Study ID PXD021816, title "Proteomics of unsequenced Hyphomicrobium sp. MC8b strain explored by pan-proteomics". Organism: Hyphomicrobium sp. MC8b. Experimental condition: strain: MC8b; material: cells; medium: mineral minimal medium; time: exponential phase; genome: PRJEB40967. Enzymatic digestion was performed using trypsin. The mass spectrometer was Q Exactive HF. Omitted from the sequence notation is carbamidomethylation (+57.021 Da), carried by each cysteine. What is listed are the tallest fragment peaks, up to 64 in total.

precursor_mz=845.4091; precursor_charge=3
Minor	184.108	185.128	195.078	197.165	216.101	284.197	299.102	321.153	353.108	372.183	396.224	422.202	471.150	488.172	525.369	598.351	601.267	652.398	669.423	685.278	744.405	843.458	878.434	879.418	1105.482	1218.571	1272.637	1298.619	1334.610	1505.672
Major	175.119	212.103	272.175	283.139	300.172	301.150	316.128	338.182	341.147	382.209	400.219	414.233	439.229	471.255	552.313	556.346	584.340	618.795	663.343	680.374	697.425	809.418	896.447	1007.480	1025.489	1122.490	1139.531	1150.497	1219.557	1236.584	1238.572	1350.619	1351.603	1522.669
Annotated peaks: y1 = 175.119, y2 = 338.182, y3 = 439.229, y4 = 552.313, y5 = 680.374, y6 = 809.418, y7 = 896.447, y8 = 1025.489, y9 = 1139.531, y10 = 1236.584, y10++ = 618.795, y11 = 1350.619, y13 = 1522.669, b3 = 301.150, b4 = 400.219, b5 = 471.255, b6 = 584.340, b7 = 697.425, y2-NH3 = 321.153, y3-NH3 = 422.202, y5-NH3 = 663.343, y7-H2O = 878.434, y7-NH3 = 879.418, y8-H2O = 1007.480, y10-H2O = 1218.571, y10-NH3 = 1219.557, b3-H2O = 283.139, b4-H2O = 382.209, a6 = 556.346, int NP-CO = 184.108, int AI = 185.128, int NP = 212.103, int IW-CO = 272.175, int VAI = 284.197, int IW = 300.172, int WE = 316.128, int PNE = 341.147, int DKVA = 414.233, int PNESEQ = 685.278
First choice: GDKVAIIWEGDNPNESEQITYR (near certain, 99%)
Mods: none; Chemical formula: C110H168N30O39; Theoretical neutral mass: 2533.2085 Da; Bonds covered: 17 of 21; Observed mass: 2533.205 Da; Order taken from the database: G1-K3, W8-E9, G10-D11